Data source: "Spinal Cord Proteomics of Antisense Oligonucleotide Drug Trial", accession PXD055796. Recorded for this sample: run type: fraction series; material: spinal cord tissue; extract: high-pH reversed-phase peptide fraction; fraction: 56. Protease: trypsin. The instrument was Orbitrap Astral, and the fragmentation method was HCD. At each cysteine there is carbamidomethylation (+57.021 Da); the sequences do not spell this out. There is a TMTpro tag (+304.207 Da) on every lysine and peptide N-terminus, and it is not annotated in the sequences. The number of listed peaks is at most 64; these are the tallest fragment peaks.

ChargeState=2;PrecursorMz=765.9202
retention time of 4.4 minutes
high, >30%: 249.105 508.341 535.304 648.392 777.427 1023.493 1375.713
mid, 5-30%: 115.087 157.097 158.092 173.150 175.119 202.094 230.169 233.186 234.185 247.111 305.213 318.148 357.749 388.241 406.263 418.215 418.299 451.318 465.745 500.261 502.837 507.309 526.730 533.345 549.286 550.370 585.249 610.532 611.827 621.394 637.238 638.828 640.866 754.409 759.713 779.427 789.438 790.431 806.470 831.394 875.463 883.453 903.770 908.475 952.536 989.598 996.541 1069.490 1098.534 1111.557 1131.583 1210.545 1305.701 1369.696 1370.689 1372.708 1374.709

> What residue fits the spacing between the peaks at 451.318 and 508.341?
The gap is 57.023, which matches glycine (G), residue mass 57.021.

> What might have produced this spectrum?
TEIEMDGK
Certainty: firm
Close rivals: none close

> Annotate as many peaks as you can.
  508.341 y2
  535.304 b2
  648.392 b3
  777.427 b4
  1023.493 b6
  305.213 tag ion
  406.263 b1
  451.318 y1
  883.453 y5
  754.409 y4
  507.309 a2
  908.475 b5
  996.541 y6

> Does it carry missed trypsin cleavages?
No missed sites.

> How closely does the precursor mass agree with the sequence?
Error in ppm: +0.1 (calculated m/z 765.9201).

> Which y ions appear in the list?
y1, y2, y4, y5 and y6.